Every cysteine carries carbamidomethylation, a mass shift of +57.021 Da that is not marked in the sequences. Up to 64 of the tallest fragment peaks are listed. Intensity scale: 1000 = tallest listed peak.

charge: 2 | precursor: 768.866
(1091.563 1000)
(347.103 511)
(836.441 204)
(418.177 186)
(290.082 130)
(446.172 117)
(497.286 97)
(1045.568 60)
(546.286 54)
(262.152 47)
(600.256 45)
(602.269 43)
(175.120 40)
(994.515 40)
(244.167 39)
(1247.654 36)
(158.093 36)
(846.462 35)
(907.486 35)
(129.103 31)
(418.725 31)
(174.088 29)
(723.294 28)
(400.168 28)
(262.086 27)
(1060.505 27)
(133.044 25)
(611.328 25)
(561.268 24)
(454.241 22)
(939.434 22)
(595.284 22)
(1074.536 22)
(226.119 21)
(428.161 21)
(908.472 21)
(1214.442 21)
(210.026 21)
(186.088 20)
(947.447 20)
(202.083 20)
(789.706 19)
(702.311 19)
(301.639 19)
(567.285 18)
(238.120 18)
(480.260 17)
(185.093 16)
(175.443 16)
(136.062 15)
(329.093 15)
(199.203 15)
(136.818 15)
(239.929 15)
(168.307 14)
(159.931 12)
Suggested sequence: CEGVPSAPQNPPQR
P(correct): 0.99
Calculated mass: 1535.7151 Da
From protein: Histone-lysine N-methyltransferase SETD5 (SETD5, Q9C0A6)
Residues: 1050-1063
Measured neutral mass: 1535.717 Da
Order not fixed by the main ion series: C1-E2, P8-Q9, P11-Q13
Ions assigned: a1 = 133.044 | y1-NH3 = 158.093 | y1 = 175.120 | internal PS = 185.093 | internal PQ = 226.119 | a2 = 262.086 | b2 = 290.082 | b3-H2O = 329.093 | b3 = 347.103 | a4 = 418.177 | y7^2 = 418.725 | b4-H2O = 428.161 | b4 = 446.172 | y8^2 = 454.241 | y4-NH3 = 480.260 | y4 = 497.286 | y10^2 = 546.286 | internal PSAPQN = 595.284 | y5 = 611.328 | y7 = 836.441 | y8 = 907.486 | y9 = 994.515 | y10-NH3 = 1074.536 | y10 = 1091.563 | y12 = 1247.654

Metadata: Species: Homo sapiens. Anti-FLAG immunoprecipitation of SETD5, SDS-PAGE band excision, in-gel tryptic digestion; nanoLC C18 on an Orbitrap Fusion Lumos with HCD and oxonium-ion-triggered EThcD, data-dependent acquisition. Conditions of this sample: strain: HEK293T; material: cells, anti-FLAG immunoprecipitate (SETD5 gel band); genotype: Flag-SETD5 and OGT overexpression; treatment: Thiamet-G (OGA inhibitor); extract: anti-FLAG immunoprecipitation, in-gel tryptic digest. For digestion, trypsin was used. Mass spectrometer Orbitrap Fusion Lumos, fragmentation HCD.